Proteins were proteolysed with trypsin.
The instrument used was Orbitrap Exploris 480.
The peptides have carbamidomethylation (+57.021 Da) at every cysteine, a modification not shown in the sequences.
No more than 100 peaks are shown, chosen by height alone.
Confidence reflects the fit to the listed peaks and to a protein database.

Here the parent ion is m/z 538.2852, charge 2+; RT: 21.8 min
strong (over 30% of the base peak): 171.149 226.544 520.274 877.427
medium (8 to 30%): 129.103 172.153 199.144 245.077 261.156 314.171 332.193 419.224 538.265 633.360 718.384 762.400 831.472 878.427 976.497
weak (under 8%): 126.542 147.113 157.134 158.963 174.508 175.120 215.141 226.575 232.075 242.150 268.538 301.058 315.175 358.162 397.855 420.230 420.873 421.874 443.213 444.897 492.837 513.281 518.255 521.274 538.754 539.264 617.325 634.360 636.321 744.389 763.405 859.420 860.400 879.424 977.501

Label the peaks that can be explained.
y(1)-18 at 129.103, y(1) at 147.113, a(2) at 171.149, a(2) M+1 at 172.153, b(2) at 199.144, internal-IT at 215.141, internal-DE at 245.077, y(3) at 261.156, b(3) at 314.171, b(3) M+1 at 315.175, y(4) at 332.193, internal-DEI at 358.162, y(5) at 419.224, y(5) M+1 at 420.230, b(4) at 443.213, y(6) at 520.274, y(6) M+1 at 521.274, y(7) at 633.360, y(7) M+1 at 634.360, y(8) at 762.400, y(8) M+1 at 763.405, y(9)-18 at 859.420, y(9)-17 at 860.400, y(9) at 877.427, y(9) M+1 at 878.427, y(9) M+2 at 879.424, y(10) at 976.497, y(10) M+1 at 977.501

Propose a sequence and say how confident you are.
VVDEITSAGGK (secure, 99%)